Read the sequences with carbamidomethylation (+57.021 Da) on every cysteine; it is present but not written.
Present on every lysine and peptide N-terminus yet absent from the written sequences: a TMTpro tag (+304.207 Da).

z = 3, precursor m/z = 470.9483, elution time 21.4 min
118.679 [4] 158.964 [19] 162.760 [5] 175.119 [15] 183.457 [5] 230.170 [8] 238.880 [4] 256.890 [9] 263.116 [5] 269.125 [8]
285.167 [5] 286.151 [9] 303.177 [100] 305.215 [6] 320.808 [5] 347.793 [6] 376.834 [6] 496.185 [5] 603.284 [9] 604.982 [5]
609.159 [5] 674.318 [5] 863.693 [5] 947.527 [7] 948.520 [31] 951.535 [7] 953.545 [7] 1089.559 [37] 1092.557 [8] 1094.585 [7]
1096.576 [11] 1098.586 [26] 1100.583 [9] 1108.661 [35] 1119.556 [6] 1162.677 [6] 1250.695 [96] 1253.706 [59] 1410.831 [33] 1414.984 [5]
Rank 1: KAGQDQR
Confidence: 0.95
Elemental formula: C47[13C]14H105N15[15N]4O18; Theoretical neutral mass: 1409.8236 Da; Mass error: -0.4 ppm; Share of listed intensity explained: 34%; Backbone bonds with an ion: 4 of 6; Protein match: Dmx-like 2 (Dmxl2, F1M3W5); Location: 2004-2010; Organism: Rattus norvegicus; Observed mass: 1409.823 Da
Fragment annotation: y(1) at 175.119 | y(2) at 303.177 | y(5) at 603.284 | y(6) at 674.318 | b(5) at 1108.661 | y(2)-H2O at 285.167 | y(2)-NH3 at 286.151 | parent at 1410.831 | cleaved tag at 305.215

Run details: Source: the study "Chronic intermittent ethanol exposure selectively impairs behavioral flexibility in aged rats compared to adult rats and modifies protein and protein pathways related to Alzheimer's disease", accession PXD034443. The sample was sourced from Rattus norvegicus. The sample: material: hippocampus; time: aged (70 weeks old at start); tmt mix: ethanol gavage and water gavage rats; fraction: 7. Proteins were proteolysed with trypsin. MS instrument: Q Exactive HF.